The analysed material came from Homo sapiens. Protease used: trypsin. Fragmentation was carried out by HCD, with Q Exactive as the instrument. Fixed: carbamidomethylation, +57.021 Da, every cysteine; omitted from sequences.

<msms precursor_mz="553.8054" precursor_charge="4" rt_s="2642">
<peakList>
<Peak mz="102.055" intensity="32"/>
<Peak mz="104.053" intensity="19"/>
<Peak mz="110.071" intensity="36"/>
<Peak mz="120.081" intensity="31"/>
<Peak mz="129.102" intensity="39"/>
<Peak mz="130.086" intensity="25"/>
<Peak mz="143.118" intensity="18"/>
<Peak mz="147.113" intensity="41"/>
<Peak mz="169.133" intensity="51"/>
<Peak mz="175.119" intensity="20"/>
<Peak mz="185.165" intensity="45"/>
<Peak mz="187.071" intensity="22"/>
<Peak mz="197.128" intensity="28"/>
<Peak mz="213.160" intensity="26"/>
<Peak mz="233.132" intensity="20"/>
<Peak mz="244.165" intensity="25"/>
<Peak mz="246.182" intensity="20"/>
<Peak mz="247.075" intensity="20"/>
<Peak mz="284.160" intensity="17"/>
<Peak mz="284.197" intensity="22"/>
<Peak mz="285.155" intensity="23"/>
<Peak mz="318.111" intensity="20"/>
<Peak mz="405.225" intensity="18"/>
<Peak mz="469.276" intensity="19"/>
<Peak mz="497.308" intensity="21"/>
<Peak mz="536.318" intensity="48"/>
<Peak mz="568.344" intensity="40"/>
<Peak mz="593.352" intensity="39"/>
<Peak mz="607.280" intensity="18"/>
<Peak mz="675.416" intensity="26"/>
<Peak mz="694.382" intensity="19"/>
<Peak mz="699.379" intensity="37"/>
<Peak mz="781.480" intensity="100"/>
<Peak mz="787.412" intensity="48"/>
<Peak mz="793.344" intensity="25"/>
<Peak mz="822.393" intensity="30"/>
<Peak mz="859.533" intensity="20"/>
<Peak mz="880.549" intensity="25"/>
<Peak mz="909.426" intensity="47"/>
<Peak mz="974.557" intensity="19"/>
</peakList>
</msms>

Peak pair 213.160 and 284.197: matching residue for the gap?
The residue matching the gap of 71.037 is alanine (A), residue mass 71.037.

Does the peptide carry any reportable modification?
No, nothing to report.

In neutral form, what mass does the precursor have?
2211.192 Da, from (m/z − 1.00728) × 4.

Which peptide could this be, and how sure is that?
- VLAVNAAGESDPAHVPEPVLVK - high

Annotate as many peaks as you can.
147.113 = y1+, 246.182 = y2+, 781.480 = y7+, 880.549 = y8+, 593.352 = y11++, 694.382 = y13++, 787.412 = y15++, 213.160 = b2+, 284.197 = b3+, 497.308 = b5+, 568.344 = b6+, 129.102 = y1-H2O+, 130.086 = y1-NH3+, 536.318 = y10-NH3++, 185.165 = a2+, 169.133 = int. VP-CO, 187.071 = int. GE, 197.128 = int. VP, 285.155 = int. AVN, 405.225 = int. PAHV, 102.055 = immonium E, 110.071 = immonium H

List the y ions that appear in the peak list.
y1, y2, y7, y8, y11, y13 and y15.

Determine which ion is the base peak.
The peak at m/z 781.480 is y7+: the last 7 residues (PEPVLVK), charge 1+.